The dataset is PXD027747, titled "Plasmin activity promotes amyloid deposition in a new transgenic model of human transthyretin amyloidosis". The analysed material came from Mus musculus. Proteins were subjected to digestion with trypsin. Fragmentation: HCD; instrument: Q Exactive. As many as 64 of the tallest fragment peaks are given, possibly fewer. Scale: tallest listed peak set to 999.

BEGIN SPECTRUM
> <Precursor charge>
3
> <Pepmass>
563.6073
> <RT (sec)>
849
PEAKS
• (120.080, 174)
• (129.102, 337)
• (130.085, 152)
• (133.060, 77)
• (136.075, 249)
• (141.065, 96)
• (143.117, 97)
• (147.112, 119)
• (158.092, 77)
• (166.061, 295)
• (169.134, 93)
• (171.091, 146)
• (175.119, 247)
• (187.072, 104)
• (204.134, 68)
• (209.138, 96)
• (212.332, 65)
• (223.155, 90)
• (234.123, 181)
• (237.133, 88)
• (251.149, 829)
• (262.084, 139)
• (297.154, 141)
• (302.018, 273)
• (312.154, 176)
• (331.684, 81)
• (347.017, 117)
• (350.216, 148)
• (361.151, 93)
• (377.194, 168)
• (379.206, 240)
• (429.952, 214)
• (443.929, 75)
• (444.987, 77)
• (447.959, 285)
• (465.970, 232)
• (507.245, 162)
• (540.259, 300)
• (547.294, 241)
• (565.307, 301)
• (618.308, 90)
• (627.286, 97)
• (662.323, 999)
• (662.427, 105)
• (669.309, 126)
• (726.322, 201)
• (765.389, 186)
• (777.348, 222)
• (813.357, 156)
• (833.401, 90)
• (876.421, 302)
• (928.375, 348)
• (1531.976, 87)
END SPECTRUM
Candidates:
1) LHQVSPVDSGEYVCR (secure, 99%)
Mods: none
Chemical formula: C72H113N21O24S
Calculated monoisotopic mass: 1687.7988 Da
Error: +0.7 ppm
Matched intensity: 38%
Bonds covered: 11 of 14
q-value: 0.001
Protein's organism: Mus musculus
Observed mass: 1687.800 Da
Residues whose order the peaks leave open: L1-H2, V4-S5, V13-C14
Identified fragments: 136.075 Y immonium, 158.092 y1-NH3, 175.119 y1, 223.155 a2, 251.149 b2, 312.154 int. PVD, 331.684 b6++, 377.194 y3, 379.206 b3, 540.259 y4, 547.294 b5-H2O, 565.307 b5, 669.309 y5, 726.322 y6, 813.357 y7, 928.375 y8